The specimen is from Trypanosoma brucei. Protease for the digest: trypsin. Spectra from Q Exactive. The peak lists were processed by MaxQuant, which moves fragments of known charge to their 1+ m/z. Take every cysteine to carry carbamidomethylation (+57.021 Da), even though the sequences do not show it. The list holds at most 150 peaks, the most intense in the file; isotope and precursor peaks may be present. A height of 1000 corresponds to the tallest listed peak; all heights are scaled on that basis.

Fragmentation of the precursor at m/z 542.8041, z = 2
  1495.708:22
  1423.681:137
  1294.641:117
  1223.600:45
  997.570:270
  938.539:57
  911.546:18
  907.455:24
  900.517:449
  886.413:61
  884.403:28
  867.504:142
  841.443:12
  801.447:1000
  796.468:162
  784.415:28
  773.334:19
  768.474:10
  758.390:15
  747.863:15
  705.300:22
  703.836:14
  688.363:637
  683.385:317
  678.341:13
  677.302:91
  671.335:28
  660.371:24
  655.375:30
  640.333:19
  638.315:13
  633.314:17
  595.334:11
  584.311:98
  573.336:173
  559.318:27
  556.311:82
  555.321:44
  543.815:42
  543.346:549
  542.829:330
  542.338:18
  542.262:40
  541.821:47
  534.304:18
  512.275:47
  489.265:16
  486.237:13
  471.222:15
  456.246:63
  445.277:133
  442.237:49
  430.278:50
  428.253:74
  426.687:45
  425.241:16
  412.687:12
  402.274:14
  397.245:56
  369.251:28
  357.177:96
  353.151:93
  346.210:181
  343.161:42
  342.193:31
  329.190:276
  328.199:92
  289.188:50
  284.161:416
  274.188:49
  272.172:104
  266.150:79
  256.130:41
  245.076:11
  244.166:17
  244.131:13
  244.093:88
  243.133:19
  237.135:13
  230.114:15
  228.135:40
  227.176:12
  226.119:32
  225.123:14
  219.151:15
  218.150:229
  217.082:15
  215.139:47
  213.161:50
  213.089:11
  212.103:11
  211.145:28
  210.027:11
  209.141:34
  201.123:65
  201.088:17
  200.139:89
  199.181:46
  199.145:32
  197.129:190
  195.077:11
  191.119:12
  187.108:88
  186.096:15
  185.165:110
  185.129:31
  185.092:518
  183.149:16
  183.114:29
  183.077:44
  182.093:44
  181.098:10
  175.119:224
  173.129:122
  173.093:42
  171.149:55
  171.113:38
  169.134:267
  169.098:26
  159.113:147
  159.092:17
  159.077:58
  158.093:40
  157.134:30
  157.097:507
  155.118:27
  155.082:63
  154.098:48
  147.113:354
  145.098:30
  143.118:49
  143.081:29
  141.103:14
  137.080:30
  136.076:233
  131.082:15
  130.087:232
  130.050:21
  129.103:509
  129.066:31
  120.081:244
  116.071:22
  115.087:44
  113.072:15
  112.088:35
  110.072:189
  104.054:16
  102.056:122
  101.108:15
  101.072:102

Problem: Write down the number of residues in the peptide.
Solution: Its length is 10 residues.

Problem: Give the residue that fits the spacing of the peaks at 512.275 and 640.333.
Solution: The gap amounts to 128.058; the matching residue is glutamine (Q) at residue mass 128.059.

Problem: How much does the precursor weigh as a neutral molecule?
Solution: Subtract 1.00728 from the m/z and multiply the result by 2: 1083.594 Da.

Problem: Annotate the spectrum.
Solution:
- y1 +K, 147.113
- y2 +A, 218.150
- y3 +Q, 346.210
- y4 +V, 445.277
- y5 +Q, 573.336
- y6 +D, 688.363
- y7 +L, 801.447
- y8 +V, 900.517
- y9 +P, 997.570
- b2 +SP, 185.092
- b3 +V, 284.161
- b4 +L, 397.245
- b5 +D, 512.275
- b6 +Q, 640.333
- y1-H2O, 129.103
- y1-NH3, 130.087
- y2-H2O, 200.139
- y2-NH3, 201.123
- y3-H2O, 328.199
- y4-NH3, 428.253
- y5-NH3, 556.311
- y6-NH3, 671.335
- y7-NH3, 784.415
- b3-H2O, 266.150
- a2, 157.097
- a4, 369.251
- int(PV-CO), 169.134
- int(VL-CO), 185.165
- int(PV), 197.129
- int(VL), 213.161
- int(QV), 228.135
- int(DQ), 244.093
- int(DQV), 343.161
- int(LDQ), 357.177
- int(PVLD), 425.241
- int(VLDQ), 456.246
- int(DQVQ), 471.222
- immonium Q, 101.072
- immonium K, 101.108
- b2 13C, 186.096

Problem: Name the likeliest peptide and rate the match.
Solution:
#1 SPVLDQVQAK [99%]